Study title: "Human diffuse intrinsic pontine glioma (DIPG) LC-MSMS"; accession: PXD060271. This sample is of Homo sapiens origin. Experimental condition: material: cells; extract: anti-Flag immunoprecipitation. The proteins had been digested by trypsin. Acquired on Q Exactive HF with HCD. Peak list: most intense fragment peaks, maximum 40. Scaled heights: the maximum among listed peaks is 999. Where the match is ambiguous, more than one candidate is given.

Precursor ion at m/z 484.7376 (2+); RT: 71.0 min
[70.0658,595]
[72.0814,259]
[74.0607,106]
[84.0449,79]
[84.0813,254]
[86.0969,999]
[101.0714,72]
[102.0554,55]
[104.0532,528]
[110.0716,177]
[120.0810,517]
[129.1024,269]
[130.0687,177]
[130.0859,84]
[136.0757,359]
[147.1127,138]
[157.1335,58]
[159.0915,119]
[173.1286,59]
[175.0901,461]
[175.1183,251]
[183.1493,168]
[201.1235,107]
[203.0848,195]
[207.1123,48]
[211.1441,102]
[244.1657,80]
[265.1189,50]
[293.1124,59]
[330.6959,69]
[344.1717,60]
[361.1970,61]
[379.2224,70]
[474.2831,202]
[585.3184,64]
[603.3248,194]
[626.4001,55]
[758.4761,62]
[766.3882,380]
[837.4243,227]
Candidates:
  MAYELWR (0.99)
Modifications: none; Monoisotopic mass: 967.4586 Da; Protein match: Vacuolar protein sorting-associated protein 33B (VPS33B, Q9H267); Measured neutral mass: 967.461 Da
Fragment ions: 84.0449 (Imm-E-18), 86.0969 (Imm-L/I), 102.0554 (Imm-E), 104.0532 (Imm-M), 136.0757 (Imm-Y), 159.0915 (Imm-W), 175.0901 (a2), 175.1183 (y1), 203.0848 (b2), 265.1189 (internal YE-28), 293.1124 (internal YE), 344.1717 (y2-17), 361.1970 (y2), 474.2831 (y3), 585.3184 (y4-18), 603.3248 (y4), 766.3882 (y5), 837.4243 (y6)